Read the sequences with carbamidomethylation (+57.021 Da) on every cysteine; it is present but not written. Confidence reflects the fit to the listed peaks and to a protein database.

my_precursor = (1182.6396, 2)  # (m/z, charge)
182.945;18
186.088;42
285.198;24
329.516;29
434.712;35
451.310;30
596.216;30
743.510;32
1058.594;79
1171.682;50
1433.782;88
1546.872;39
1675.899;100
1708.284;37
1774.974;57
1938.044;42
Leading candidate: GQLQYVEIFDIGANSITNILR
Estimated probability: 90%
Runners-up: none
Modifications: none | Formula: C106H170N28O33 | Calculated mass: 2363.2485 Da | Mass error: +6.8 ppm | Matched intensity: 68% | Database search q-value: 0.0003
Fragment assignments:
186.088,b(2)
1058.594,y(10)
1171.682,y(11)
1433.782,y(13)
1546.872,y(14)
1675.899,y(15)
1774.974,y(16)
1938.044,y(17)

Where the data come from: The protease here was trypsin. MS/MS fragmentation: HCD.